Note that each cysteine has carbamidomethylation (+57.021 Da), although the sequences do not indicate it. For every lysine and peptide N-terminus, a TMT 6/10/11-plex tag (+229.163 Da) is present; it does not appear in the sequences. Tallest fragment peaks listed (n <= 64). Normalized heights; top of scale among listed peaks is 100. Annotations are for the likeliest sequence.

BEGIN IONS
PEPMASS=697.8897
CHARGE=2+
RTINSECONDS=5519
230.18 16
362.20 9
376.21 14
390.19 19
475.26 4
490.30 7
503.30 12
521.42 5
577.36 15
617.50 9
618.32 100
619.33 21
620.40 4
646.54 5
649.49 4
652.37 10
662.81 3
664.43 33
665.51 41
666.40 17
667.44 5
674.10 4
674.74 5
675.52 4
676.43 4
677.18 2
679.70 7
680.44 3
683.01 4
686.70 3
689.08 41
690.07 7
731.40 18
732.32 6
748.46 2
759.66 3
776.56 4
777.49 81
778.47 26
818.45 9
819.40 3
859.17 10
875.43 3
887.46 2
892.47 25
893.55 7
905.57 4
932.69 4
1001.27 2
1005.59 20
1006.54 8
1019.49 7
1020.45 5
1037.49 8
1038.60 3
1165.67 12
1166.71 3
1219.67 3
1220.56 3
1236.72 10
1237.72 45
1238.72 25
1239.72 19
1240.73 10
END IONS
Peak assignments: 362.20 [a1+], 376.21 [y1+], 390.19 [b1+], 475.26 [a2+], 490.30 [y2+], 503.30 [b2+], 577.36 [y3+], 618.32 [b3+], 619.33 [b3+ iso1], 664.43 [y4+], 689.08 [precursor-H2O++], 731.40 [b4+], 732.32 [b4+ iso1], 777.49 [y5+], 778.47 [y5+ iso1], 818.45 [b5+], 819.40 [b5+ iso1], 875.43 [y6-NH3+], 887.46 [b6-H2O+], 892.47 [y6+], 893.55 [y6+ iso1], 905.57 [b6+], 1005.59 [y7+], 1006.54 [y7+ iso1], 1019.49 [b7+], 1020.45 [b7+ iso1]
Candidate peptides:
1) CLDLSSNK 99%
Precursor error: +0.5 ppm
Bonds covered: 7 of 7
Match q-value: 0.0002
From protein: Amphoterin-induced protein 2 (AMIGO2, Q86SJ2)
Residues: 121-128
Measured neutral mass: 1393.765 Da
Residues whose order the peaks leave open: none

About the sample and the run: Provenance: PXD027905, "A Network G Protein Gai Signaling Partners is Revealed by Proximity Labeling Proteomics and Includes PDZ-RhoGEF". Taxonomy: Homo sapiens. Protein cleavage by trypsin. Run on Orbitrap Fusion, fragmented with CID. Fragment masses are of low resolution, good to about 0.5 m/z.